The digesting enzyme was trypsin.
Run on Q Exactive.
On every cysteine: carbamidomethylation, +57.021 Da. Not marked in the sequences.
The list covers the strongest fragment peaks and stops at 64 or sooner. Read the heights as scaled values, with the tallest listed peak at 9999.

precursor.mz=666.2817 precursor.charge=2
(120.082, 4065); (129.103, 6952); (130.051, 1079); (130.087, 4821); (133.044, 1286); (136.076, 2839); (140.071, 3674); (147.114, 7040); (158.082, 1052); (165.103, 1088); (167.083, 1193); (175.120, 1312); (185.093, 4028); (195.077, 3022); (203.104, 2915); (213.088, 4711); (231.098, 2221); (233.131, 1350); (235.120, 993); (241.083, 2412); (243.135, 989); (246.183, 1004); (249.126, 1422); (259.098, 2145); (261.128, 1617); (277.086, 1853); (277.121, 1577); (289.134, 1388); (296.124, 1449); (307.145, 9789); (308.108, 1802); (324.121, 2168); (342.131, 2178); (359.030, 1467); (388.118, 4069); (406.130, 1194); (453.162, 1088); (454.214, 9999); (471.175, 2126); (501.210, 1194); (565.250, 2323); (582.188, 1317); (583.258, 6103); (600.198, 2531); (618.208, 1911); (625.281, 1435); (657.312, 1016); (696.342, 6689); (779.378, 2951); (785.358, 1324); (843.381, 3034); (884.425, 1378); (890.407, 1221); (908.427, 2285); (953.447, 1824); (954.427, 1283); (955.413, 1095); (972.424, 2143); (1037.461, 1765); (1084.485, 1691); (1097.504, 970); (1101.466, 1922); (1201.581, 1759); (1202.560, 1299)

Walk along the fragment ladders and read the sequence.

With m/z 666.2817 and charge 2+, the precursor has a neutral mass of 1330.549 Da.

y series, C-terminal end first, starting from the mass of water plus a proton (19.018):
y1 147.114: +128.096 = K
y2 307.145: +160.031 = C(+57.02)
y3 454.214: +147.069 = F
y4 583.258: +129.044 = E
y5 696.342: +113.084 = L/I
y6 843.381: +147.039 = M(+15.99)
y7 972.424: +129.043 = E
y8 1101.466: +129.042 = E
Beyond the last y ion, up to the whole peptide (MH+): 230.09 = a gap that fits E + T, or M + V (order open)

These steps get as far as [gap 230.09]EEM[Oxidation]LEFCK, leaving the gaps open. Read L as L or I.

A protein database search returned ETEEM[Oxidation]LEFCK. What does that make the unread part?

The gap of 230.09 is ET, calculated 230.090.
Whole peptide: calculated 1330.542 Da, measured 1330.549.

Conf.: 99%
Assigned peaks:
m/z 147.114: y1
m/z 307.145: y2
m/z 454.214: y3
m/z 583.258: y4
m/z 696.342: y5
m/z 843.381: y6
m/z 972.424: y7
m/z 1101.466: y8
m/z 231.098: b2
m/z 129.103: y1-H2O
m/z 130.087: y1-NH3
m/z 289.134: y2-H2O
m/z 565.250: y4-H2O
m/z 779.378: y6-CH4SO
m/z 908.427: y7-CH4SO
m/z 1037.461: y8-CH4SO
m/z 213.088: b2-H2O
m/z 342.131: b3-H2O
m/z 471.175: b4-H2O
m/z 618.208: b5-H2O
m/z 203.104: a2
m/z 233.131: int(M[Oxidation]L-CO)
m/z 243.135: int(LE)
m/z 249.126: int(EF-CO)
m/z 261.128: int(M[Oxidation]L)
m/z 277.086: int(EM[Oxidation])
m/z 277.121: int(EF)
m/z 308.108: int(FC)
m/z 388.118: int(EEM[Oxidation]-H2O)
m/z 406.130: int(EEM[Oxidation])
m/z 120.082: imm(F)
m/z 133.044: imm(C(cam))